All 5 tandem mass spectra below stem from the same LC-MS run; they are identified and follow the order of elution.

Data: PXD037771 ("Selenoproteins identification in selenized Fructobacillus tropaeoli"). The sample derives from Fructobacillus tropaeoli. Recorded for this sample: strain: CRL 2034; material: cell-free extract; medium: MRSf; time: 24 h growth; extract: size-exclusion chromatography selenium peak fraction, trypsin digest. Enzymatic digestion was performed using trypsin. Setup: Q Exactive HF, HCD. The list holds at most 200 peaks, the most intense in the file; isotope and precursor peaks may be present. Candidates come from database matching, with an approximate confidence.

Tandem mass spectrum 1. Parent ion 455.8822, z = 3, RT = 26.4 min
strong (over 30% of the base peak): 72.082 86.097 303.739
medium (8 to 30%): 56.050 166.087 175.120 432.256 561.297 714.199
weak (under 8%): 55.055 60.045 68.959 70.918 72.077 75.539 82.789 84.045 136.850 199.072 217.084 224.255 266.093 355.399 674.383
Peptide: VM[+15.9949]DTNDIEKER (90%)
Explained intensity: 59% | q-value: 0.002 | From protein: Large ribosomal subunit assembly factor BipA (bipA, A0A3F3H0F6) | Taxon: Fructobacillus tropaeoli | Precursor neutral mass: 1364.625 Da | Order taken from the database: V1-D6, K9-E10
Ion assignments: 72.082 Imm-V, 84.045 Imm-E-H2O, 86.097 Imm-L/I, 175.120 y1, 199.072 internal DT-H2O, 217.084 internal DT, 432.256 y3, 561.297 y4, 674.383 y5

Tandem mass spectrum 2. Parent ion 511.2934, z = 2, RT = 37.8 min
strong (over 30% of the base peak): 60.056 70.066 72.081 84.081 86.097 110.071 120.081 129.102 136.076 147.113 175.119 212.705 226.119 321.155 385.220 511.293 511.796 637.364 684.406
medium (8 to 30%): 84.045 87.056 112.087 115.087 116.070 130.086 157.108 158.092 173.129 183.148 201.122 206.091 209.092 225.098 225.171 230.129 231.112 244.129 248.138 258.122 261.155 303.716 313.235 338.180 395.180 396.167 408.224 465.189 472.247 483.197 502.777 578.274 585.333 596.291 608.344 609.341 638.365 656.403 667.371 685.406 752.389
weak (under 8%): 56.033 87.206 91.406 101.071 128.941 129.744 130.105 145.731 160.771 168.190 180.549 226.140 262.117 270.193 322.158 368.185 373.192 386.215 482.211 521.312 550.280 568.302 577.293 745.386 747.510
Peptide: RLDSLVYR (99%)
Explained intensity: 43% | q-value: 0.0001 | From protein: Small ribosomal subunit protein uS4 (rpsD, A0A3F3HEL2) | Taxon: Fructobacillus tropaeoli | Precursor neutral mass: 1020.572 Da | Order taken from the database: R1-L2
Ion assignments: 72.081 Imm-V, 86.097 Imm-L/I, 112.087 Imm-R-NH3, 136.076 Imm-Y, 157.108 y1-H2O, 158.092 y1-NH3, 175.119 y1, 270.193 b2, 321.155 y2-NH3, 322.158 y2-NH3 M+1, 338.180 y2, 368.185 y6-NH3 2+, 385.220 b3, 472.247 b4, 502.777 prec-NH3 2+, 511.293 prec 2+, 511.796 prec 2+ M+1, 568.302 b5-NH3, 585.333 b5, 637.364 y5, 638.365 y5 M+1, 656.403 a6, 667.371 b6-NH3, 684.406 b6, 685.406 b6 M+1, 752.389 y6

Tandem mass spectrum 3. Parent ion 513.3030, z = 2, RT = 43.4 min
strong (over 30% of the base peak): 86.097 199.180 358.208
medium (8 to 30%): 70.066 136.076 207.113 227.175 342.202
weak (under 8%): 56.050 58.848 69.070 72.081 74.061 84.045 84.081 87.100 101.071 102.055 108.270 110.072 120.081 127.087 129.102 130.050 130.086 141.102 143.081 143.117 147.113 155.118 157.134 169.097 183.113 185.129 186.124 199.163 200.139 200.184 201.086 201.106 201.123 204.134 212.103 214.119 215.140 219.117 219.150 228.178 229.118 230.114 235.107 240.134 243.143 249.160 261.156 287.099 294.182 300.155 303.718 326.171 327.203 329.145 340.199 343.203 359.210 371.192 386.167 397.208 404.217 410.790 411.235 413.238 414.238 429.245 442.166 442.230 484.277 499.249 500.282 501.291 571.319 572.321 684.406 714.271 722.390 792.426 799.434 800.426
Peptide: ILDLAAAPGGK (99%)
Explained intensity: 77% | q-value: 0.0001 | From protein: NOL1/NOP2/FMU family (Ncl1) (FTRO_0012180, A0A3F3HCZ1) | Taxon: Fructobacillus tropaeoli | Precursor neutral mass: 1024.591 Da | Order taken from the database: none
Ion assignments: 70.066 Imm-P, 84.081 Imm-K-NH3, 86.097 Imm-L/I, 87.100 Imm-L/I M+1, 129.102 y1-H2O, 130.086 y1-NH3, 141.102 internal AP-CO, 143.081 internal AA, 147.113 y1, 157.134 internal LA-CO, 169.097 internal AP, 185.129 internal LA, 186.124 y2-H2O, 199.180 a2, 200.184 a2 M+1, 201.123 internal LD-CO, 204.134 y2, 212.103 internal PGG, 214.119 internal AAA, 227.175 b2, 228.178 b2 M+1, 229.118 internal LD, 240.134 internal AAP, 243.143 y3-H2O, 261.156 y3, 300.155 internal DLA, 327.203 internal LAAA, 340.199 y4-H2O, 342.202 b3, 343.203 b3 M+1, 358.208 y4, 359.210 y4 M+1, 371.192 internal DLAA, 413.238 internal LDLA, 429.245 y5, 500.282 y6, 571.319 y7, 572.321 y7 M+1, 684.406 y8, 799.434 y9

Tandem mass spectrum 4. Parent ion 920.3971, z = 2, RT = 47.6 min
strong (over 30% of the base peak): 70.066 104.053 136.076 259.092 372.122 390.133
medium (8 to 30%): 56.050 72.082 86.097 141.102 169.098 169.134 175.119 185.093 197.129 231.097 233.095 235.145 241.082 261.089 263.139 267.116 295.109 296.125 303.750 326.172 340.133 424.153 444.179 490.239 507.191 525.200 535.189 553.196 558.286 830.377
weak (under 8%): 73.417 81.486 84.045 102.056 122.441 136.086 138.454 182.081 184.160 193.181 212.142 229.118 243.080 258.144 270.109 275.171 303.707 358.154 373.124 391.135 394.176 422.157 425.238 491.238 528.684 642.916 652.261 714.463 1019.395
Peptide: EEMYVGTEAPGADWER (90%)
Explained intensity: 76% | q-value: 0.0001 | From protein: Valine--tRNA ligase (valS, A0A3F3GZL7) | Taxon: Fructobacillus tropaeoli | Precursor neutral mass: 1838.780 Da | Order taken from the database: G6-A9, P10-D13, W14-E15
Ion assignments: 70.066 Imm-P, 72.082 Imm-V, 84.045 Imm-E-H2O, 102.056 a1, 104.053 Imm-M, 136.076 Imm-Y, 141.102 internal AP-CO, 169.098 internal AP, 175.119 y1, 231.097 a2, 233.095 internal EM-CO, 235.145 internal YV-CO, 241.082 b2-H2O, 243.080 internal EM-H2O, 258.144 internal VGT, 259.092 b2, 261.089 internal EM, 263.139 internal YV, 267.116 internal MY-CO, 295.109 internal MY, 372.122 b3-H2O, 373.124 b3-H2O M+1, 390.133 b3, 391.135 b3 M+1, 394.176 internal MYV, 424.153 internal EMY, 490.239 y3, 491.238 y3 M+1, 525.200 a4, 535.189 b4-H2O, 553.196 b4, 652.261 b5, 830.377 y7

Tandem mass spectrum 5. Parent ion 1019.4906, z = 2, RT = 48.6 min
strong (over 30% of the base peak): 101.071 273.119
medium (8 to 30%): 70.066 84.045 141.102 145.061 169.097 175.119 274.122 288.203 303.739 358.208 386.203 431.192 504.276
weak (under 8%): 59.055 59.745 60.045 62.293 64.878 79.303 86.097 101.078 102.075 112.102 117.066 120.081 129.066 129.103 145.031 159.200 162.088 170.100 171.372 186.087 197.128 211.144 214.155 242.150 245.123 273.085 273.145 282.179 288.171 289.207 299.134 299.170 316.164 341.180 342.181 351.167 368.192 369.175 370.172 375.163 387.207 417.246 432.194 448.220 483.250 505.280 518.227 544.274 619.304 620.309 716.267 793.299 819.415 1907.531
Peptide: SGQLPAFDSTNTTVDSEIR (99%)
Explained intensity: 85% | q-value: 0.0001 | From protein: Foldase protein PrsA (prsA, A0ABM9MS24) | Taxon: Fructobacillus tropaeoli | Precursor neutral mass: 2036.967 Da | Order taken from the database: S1-G2, A6-T12, T13-V14
Ion assignments: 60.045 a1, 70.066 Imm-P, 84.045 Imm-E-H2O, 86.097 Imm-L/I, 101.071 Imm-Q, 102.075 Imm-Q M+1, 117.066 a2, 120.081 Imm-F, 141.102 internal PA-CO, 145.061 b2, 169.097 internal PA, 170.100 internal PA M+1, 175.119 y1, 186.087 internal GQ, 211.144 internal LP, 214.155 internal QL-CO, 242.150 internal QL, 245.123 a3, 273.119 b3, 274.122 b3 M+1, 282.179 internal LPA, 288.203 y2, 289.207 y2 M+1, 299.170 internal GQL, 316.164 internal PAF, 358.208 a4, 368.192 b4-H2O, 369.175 b4-NH3, 386.203 b4, 387.207 b4 M+1, 417.246 y3, 431.192 internal PAFD, 432.194 internal PAFD M+1, 483.250 b5, 504.276 y4, 505.280 y4 M+1, 518.227 internal PAFDS, 619.304 y5, 620.309 y5 M+1, 819.415 y7